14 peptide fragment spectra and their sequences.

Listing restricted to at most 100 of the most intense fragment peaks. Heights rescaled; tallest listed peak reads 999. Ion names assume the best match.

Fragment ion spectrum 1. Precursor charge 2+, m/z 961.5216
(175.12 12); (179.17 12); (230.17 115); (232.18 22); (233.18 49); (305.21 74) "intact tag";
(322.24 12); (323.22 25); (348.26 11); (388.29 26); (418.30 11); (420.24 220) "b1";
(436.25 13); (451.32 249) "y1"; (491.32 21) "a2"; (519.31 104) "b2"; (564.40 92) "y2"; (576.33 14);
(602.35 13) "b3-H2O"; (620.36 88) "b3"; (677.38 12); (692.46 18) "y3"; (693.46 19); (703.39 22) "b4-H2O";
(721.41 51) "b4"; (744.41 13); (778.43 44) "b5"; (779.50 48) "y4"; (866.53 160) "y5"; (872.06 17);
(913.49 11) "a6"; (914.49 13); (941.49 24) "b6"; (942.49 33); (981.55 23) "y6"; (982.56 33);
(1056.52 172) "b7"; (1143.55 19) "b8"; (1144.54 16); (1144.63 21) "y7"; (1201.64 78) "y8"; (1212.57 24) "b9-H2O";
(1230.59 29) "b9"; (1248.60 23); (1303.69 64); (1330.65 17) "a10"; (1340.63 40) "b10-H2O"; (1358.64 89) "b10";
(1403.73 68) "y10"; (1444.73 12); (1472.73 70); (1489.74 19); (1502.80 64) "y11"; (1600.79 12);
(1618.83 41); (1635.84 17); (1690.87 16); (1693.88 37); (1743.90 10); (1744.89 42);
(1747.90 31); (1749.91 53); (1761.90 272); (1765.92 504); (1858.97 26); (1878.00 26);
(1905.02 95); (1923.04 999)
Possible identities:
#1 (+304.21)-DVTTGYDSSQLK(+304.21) - 0.99
Modified residues: a TMTpro tag on the N-terminus and a TMTpro tag on K12
Observed mass: 1921.029 Da

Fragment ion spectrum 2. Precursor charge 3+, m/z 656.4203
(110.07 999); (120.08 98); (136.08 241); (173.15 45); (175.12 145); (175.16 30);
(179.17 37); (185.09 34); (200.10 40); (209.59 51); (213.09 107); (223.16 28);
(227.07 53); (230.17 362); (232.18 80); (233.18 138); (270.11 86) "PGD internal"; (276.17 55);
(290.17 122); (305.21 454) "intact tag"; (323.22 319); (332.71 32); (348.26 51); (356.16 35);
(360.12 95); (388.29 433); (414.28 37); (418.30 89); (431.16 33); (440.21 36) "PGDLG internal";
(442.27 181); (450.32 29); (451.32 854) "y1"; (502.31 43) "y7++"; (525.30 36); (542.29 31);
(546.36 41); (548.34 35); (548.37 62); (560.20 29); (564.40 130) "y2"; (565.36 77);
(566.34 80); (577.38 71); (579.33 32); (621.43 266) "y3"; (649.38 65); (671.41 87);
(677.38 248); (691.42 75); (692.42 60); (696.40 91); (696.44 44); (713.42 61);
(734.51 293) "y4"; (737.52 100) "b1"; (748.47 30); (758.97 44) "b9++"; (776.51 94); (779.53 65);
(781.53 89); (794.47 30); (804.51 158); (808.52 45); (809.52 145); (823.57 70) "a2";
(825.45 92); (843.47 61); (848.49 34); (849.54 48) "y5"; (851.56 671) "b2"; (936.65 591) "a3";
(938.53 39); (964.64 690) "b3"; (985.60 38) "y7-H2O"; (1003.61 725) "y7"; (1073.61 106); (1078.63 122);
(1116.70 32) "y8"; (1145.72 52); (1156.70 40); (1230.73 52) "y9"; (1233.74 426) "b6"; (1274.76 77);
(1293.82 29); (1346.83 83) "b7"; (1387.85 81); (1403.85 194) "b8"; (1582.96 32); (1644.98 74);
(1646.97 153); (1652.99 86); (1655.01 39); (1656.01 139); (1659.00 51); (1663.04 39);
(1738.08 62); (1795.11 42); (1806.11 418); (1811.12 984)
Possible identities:
#1 (+304.21)-K(+304.21)NIPGDLGIK(+304.21) - 0.99
Modified residues: a TMTpro tag on the N-terminus, a TMTpro tag on K1 and a TMTpro tag on K10
Observed mass: 1966.239 Da

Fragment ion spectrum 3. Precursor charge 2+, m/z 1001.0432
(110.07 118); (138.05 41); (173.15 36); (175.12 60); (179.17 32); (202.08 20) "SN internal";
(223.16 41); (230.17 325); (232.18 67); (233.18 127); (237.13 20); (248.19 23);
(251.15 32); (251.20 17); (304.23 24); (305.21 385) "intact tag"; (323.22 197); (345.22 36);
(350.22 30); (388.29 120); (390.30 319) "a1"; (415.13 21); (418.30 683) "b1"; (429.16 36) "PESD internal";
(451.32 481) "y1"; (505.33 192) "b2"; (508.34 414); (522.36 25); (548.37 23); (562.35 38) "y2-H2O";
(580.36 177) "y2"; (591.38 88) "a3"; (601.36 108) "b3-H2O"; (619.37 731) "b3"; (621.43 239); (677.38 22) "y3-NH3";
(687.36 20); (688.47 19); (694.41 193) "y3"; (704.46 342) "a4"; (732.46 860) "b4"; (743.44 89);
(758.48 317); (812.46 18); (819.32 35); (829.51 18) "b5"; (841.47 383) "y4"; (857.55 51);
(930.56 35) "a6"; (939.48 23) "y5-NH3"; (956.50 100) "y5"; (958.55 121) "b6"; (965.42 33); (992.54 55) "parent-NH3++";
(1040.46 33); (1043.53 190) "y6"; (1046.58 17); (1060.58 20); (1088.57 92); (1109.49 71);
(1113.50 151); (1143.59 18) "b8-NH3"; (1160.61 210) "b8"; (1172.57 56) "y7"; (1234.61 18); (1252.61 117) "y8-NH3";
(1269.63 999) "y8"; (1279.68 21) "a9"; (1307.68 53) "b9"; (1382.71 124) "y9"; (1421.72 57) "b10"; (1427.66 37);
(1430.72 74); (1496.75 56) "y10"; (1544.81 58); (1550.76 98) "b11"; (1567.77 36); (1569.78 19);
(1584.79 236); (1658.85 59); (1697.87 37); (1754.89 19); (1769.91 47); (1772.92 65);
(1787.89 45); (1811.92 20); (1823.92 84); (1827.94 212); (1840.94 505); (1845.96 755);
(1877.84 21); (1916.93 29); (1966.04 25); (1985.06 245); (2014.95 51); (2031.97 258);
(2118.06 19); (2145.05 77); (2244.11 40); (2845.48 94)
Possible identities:
#1 (+304.21)-ISNLPESDFNEK(+304.21) - 0.99
Modified residues: a TMTpro tag on the N-terminus and a TMTpro tag on K12
Observed mass: 2000.072 Da

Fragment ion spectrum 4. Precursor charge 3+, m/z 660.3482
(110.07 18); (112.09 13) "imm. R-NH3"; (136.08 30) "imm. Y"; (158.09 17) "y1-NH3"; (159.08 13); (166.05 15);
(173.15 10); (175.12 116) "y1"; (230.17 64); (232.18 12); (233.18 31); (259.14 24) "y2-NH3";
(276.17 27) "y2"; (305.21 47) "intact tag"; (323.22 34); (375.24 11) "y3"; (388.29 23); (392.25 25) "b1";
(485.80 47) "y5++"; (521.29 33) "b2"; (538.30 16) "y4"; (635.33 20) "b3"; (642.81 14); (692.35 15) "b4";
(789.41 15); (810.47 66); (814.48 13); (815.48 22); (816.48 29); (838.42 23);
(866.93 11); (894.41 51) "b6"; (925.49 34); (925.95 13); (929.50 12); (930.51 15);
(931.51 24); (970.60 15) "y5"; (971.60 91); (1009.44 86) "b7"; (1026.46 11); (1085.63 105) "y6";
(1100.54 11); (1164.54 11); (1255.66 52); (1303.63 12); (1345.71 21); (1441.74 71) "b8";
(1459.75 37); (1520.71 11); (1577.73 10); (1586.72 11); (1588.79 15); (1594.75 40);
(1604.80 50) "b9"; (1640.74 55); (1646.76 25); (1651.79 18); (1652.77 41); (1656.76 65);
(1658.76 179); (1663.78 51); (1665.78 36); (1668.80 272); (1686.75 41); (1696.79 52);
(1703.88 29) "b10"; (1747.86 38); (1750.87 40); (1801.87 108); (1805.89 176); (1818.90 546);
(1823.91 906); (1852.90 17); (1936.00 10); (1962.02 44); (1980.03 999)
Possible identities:
#1 (+304.21)-SENGSDDK(+304.21)YVTR - 0.90
Modified residues: a TMTpro tag on the N-terminus and a TMTpro tag on K8
Observed mass: 1978.023 Da

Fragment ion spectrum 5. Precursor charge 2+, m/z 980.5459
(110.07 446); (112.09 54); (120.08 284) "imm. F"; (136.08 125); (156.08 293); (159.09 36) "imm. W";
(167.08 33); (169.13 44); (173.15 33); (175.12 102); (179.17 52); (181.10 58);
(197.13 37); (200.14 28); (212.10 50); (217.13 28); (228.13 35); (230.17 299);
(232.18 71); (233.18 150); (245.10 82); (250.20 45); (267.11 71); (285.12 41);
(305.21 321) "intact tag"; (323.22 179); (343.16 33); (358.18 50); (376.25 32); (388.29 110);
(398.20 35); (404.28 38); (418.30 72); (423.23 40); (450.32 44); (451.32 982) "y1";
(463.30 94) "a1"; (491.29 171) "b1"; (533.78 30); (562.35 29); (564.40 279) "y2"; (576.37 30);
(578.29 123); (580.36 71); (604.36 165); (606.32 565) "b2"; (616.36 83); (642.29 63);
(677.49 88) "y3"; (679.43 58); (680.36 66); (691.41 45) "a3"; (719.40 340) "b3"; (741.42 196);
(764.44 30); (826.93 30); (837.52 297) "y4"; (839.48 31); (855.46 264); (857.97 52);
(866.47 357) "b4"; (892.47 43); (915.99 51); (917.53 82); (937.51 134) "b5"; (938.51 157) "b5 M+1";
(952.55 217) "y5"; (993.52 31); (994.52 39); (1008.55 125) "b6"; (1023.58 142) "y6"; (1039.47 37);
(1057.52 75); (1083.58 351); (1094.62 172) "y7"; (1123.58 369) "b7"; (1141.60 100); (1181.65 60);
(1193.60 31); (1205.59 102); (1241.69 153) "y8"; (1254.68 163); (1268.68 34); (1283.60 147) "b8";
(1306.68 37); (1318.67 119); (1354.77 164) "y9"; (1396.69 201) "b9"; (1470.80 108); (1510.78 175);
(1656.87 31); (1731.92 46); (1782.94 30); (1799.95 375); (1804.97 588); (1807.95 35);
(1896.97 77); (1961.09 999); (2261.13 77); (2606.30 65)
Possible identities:
#1 (+304.21)-WDLFAADC(+57.02)LIK(+304.21) - 0.99
Modified residues: a TMTpro tag on the N-terminus, carbamidomethylation on C8 and a TMTpro tag on K11
Observed mass: 1959.077 Da

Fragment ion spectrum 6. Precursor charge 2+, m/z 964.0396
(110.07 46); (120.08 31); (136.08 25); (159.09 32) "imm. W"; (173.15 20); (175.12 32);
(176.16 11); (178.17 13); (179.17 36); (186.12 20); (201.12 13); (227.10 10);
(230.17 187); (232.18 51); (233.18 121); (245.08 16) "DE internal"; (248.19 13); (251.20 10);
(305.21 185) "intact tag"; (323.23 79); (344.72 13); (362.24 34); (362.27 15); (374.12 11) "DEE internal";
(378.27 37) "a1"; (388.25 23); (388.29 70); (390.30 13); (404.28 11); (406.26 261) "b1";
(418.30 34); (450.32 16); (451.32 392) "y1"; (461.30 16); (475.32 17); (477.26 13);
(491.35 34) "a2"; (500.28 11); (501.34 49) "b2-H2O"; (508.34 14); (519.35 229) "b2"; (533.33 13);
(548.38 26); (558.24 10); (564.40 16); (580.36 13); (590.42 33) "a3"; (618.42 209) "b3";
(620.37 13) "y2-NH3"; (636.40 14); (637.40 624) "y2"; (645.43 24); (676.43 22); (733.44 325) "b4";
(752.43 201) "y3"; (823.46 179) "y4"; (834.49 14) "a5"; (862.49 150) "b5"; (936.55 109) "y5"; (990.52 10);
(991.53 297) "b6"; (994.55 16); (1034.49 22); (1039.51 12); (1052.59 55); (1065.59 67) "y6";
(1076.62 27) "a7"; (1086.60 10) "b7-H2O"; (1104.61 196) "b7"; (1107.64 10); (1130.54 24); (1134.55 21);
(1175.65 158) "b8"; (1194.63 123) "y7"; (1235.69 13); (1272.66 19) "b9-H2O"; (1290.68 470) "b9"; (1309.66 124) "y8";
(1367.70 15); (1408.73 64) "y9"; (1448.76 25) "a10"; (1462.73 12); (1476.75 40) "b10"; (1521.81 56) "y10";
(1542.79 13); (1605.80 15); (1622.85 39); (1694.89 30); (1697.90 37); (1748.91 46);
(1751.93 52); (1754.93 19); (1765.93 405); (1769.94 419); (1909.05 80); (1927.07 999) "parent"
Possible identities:
#1 (+304.21)-TLVDEELADWK(+304.21) - 0.99
Modified residues: a TMTpro tag on the N-terminus and a TMTpro tag on K11
Observed mass: 1926.065 Da

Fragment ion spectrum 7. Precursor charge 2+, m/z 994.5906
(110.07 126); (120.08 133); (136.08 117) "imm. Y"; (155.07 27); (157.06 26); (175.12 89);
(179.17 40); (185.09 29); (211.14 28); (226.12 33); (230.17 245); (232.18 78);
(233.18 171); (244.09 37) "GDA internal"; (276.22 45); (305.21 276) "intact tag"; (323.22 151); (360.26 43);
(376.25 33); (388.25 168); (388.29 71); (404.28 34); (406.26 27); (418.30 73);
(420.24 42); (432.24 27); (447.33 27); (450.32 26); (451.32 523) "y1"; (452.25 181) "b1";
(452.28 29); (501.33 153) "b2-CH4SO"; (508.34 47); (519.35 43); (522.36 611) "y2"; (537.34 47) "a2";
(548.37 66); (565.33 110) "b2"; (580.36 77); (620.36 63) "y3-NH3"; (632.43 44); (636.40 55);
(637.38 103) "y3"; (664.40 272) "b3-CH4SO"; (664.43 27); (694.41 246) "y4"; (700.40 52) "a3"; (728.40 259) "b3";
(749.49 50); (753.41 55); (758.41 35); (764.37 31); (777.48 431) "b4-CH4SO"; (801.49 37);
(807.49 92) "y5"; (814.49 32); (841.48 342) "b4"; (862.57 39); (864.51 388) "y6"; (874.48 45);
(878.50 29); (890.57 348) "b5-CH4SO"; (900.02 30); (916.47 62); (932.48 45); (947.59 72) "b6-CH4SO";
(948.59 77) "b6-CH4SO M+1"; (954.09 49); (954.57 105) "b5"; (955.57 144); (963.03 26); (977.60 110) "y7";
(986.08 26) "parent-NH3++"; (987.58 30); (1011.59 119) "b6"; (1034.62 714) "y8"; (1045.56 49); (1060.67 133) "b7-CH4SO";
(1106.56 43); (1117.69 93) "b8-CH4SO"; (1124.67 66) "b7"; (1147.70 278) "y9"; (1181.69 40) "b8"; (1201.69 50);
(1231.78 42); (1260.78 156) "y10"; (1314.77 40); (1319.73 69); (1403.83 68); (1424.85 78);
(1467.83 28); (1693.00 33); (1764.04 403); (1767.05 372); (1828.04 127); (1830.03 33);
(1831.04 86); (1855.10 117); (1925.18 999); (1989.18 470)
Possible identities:
#1 (+304.21)-M(+15.99)LYLIGLGLGDAK(+304.21) - 0.99
Modified residues: a TMTpro tag on the N-terminus, oxidation on M1 and a TMTpro tag on K13
Observed mass: 1987.167 Da

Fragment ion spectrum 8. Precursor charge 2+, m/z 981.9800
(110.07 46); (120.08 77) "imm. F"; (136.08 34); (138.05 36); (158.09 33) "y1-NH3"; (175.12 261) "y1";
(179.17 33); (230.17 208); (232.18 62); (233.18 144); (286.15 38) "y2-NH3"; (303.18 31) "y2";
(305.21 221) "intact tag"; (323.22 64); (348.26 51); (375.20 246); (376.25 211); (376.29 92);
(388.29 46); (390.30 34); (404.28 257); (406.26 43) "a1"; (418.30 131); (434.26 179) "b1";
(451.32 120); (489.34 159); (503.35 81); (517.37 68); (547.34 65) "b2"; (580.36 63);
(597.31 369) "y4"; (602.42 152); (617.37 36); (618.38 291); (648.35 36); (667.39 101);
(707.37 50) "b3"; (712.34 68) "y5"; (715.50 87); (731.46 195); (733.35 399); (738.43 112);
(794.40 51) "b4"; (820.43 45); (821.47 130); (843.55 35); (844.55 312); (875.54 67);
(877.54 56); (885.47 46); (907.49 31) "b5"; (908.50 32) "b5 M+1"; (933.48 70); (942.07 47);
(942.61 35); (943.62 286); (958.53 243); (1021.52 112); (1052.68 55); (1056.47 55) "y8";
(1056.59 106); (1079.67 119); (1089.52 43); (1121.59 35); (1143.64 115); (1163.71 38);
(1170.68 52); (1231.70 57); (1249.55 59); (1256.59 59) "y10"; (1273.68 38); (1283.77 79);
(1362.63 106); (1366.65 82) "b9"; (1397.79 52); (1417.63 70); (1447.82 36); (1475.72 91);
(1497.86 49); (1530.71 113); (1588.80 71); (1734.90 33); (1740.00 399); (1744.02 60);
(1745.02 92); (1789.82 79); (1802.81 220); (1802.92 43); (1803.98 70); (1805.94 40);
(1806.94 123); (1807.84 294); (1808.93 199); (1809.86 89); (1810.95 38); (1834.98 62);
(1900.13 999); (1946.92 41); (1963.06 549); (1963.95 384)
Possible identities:
#1 (+304.21)-ELC(+57.02)SLSQEDFFQR - 0.90
Modified residues: a TMTpro tag on the N-terminus and carbamidomethylation on C3
Observed mass: 1961.945 Da

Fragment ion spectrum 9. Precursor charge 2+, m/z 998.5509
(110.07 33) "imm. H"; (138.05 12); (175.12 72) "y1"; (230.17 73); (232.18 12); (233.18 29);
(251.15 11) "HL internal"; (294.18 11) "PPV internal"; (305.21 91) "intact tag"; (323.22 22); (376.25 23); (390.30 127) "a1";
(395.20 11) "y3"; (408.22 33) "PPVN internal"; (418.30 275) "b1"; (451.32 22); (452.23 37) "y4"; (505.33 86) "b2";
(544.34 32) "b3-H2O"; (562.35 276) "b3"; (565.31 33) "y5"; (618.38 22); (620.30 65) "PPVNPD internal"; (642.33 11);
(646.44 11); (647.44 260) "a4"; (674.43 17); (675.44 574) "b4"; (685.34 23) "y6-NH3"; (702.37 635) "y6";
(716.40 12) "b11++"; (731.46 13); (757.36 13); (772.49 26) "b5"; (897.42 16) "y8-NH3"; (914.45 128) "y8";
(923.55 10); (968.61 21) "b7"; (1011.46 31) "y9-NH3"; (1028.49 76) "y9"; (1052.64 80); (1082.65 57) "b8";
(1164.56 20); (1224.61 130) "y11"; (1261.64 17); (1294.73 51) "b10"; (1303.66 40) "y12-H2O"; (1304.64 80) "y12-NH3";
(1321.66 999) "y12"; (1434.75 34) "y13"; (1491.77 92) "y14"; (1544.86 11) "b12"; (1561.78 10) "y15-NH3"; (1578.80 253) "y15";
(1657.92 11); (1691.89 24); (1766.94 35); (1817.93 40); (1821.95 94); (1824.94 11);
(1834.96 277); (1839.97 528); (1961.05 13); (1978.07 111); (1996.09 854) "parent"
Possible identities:
#1 (+304.21)-ISGLPPVNPDHLGGYR - 0.99
Modified residues: a TMTpro tag on the N-terminus
Observed mass: 1995.087 Da

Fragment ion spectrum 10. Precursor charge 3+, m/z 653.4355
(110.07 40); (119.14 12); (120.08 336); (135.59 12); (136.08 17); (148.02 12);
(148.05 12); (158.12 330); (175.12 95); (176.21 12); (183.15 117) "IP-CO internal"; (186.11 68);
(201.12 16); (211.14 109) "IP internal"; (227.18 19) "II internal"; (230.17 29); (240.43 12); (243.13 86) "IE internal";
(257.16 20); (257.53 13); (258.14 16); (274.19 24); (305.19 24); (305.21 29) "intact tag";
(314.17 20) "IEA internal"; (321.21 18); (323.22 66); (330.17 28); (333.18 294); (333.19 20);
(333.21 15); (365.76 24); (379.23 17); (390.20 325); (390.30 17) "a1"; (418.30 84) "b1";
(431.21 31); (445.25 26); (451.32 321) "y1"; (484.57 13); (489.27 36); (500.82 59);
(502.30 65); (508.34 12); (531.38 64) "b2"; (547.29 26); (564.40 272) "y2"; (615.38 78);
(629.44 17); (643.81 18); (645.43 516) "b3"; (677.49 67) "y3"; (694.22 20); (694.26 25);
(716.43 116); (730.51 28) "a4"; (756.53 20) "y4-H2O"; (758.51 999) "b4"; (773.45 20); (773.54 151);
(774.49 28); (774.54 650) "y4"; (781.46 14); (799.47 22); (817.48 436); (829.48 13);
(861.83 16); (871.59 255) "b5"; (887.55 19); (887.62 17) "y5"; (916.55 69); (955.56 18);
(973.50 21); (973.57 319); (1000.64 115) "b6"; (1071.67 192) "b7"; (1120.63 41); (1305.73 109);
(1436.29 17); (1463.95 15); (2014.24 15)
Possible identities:
#1 (+304.21)-LINIIEAIPLIK(+304.21) - 0.99
Modified residues: a TMTpro tag on the N-terminus and a TMTpro tag on K12
Observed mass: 1957.285 Da

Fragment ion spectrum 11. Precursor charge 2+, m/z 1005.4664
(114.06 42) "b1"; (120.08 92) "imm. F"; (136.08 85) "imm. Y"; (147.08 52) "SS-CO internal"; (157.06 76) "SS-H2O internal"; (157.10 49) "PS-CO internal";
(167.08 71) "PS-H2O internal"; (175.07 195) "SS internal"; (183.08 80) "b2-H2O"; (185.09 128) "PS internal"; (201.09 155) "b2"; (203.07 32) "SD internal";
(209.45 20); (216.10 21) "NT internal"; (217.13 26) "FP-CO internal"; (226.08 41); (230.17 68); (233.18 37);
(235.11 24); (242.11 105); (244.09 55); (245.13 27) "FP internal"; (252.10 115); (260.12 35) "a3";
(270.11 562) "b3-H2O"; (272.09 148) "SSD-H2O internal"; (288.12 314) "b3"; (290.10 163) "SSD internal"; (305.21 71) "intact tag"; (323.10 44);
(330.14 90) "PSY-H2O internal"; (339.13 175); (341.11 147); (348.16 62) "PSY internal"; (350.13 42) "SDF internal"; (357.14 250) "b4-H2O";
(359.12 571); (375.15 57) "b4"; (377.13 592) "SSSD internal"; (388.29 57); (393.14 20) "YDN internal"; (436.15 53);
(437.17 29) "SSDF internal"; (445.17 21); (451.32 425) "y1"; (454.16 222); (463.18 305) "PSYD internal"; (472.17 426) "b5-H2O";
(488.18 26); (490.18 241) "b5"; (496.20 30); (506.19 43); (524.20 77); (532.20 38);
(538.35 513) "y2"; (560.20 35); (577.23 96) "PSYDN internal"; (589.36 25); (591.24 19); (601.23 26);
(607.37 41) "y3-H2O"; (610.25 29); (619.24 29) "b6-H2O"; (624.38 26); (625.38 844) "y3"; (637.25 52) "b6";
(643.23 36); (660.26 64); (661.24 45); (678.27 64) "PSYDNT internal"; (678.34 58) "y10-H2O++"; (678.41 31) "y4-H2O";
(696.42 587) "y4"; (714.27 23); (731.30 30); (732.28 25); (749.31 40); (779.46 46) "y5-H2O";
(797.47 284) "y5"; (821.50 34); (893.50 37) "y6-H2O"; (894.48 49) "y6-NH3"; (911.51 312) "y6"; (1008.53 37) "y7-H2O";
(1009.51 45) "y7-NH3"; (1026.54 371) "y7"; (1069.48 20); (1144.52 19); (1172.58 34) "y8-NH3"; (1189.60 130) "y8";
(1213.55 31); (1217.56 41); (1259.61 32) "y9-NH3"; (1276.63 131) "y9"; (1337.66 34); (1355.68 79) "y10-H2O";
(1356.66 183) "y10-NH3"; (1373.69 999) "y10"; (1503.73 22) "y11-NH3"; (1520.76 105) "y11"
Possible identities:
#1 (+42.01)-ASSSDFPSYDNTASSK(+304.21) - 0.99
Modified residues: acetylation on the N-terminus and a TMTpro tag on K16
Observed mass: 2008.918 Da

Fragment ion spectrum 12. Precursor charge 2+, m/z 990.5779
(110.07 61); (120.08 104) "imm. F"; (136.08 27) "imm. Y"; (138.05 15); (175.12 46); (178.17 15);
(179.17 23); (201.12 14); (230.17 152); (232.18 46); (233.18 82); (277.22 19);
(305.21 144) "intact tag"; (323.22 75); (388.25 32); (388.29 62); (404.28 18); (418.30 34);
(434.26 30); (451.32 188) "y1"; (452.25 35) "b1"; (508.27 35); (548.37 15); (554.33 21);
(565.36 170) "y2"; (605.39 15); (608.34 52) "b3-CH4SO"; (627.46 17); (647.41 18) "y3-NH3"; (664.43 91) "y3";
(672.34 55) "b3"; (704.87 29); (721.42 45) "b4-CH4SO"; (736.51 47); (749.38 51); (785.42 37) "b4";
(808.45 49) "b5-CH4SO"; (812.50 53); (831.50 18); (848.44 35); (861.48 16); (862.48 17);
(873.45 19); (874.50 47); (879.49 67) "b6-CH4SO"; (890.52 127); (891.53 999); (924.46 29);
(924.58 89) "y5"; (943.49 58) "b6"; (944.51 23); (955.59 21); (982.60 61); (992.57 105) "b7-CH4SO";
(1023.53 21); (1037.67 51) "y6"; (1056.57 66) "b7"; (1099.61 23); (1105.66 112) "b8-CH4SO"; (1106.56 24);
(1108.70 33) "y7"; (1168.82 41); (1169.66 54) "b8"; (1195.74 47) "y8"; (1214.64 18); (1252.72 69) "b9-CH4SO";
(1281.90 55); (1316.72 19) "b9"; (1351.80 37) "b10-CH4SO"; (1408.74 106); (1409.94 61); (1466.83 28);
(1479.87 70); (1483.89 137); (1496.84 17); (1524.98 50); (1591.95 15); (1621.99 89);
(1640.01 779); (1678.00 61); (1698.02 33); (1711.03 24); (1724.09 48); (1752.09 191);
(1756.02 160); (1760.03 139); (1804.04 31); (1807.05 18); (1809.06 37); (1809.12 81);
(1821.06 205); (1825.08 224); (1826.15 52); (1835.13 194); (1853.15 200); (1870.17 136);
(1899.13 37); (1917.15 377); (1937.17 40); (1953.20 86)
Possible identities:
#1 (+304.21)-M(+15.99)GYLSALLFVNK(+304.21) - 0.90
Modified residues: a TMTpro tag on the N-terminus, oxidation on M1 and a TMTpro tag on K12
Observed mass: 1979.141 Da

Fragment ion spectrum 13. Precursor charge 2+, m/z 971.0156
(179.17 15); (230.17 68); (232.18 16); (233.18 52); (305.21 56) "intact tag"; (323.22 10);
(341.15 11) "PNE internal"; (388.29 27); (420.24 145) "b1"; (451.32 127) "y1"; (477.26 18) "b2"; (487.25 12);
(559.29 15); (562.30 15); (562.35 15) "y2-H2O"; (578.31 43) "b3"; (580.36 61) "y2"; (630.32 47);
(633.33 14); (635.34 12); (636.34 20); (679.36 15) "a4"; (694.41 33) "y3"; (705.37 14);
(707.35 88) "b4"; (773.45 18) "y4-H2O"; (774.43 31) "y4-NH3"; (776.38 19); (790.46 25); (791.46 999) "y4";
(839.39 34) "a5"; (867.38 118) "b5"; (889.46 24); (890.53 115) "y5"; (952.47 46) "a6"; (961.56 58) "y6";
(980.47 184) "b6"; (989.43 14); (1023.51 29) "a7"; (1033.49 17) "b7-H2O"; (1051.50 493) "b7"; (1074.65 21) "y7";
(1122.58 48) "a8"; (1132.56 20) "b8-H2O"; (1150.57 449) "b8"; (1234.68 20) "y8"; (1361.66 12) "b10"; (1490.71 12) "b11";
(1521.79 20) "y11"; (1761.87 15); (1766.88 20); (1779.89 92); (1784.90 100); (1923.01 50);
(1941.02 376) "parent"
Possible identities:
#1 (+304.21)-DGTEC(+57.02)LAVPNEK(+304.21) - 0.99
Modified residues: a TMTpro tag on the N-terminus, carbamidomethylation on C5 and a TMTpro tag on K12
Observed mass: 1940.017 Da

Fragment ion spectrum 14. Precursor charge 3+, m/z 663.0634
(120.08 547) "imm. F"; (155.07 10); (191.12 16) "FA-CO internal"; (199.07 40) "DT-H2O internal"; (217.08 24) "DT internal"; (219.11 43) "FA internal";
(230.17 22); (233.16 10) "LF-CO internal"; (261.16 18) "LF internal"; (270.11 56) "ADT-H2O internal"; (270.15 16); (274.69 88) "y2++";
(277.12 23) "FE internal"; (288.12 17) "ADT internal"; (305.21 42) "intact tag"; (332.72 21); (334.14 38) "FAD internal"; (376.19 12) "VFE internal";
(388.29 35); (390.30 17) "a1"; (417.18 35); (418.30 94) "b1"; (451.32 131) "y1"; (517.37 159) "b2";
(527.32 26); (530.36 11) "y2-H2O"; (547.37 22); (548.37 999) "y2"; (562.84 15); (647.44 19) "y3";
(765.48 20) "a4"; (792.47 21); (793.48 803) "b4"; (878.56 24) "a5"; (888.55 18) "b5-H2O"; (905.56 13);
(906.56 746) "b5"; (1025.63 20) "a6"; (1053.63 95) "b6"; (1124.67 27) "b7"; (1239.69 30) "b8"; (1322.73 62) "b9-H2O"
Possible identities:
#1 (+304.21)-IVFELFADTVPK(+304.21) - 0.99
Modified residues: a TMTpro tag on the N-terminus and a TMTpro tag on K12
Observed mass: 1986.168 Da

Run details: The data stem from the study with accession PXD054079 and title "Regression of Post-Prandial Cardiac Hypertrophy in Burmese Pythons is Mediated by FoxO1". Organism(s): Python bivittatus. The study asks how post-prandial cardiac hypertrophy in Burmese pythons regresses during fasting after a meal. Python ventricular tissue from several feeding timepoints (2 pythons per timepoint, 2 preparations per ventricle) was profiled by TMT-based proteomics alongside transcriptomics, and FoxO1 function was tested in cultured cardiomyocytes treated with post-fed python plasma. Proteolysis was carried out with trypsin. The data come from Q Exactive HF-X. Fragment peaks have been charge-reduced to 1+ wherever their charge could be determined.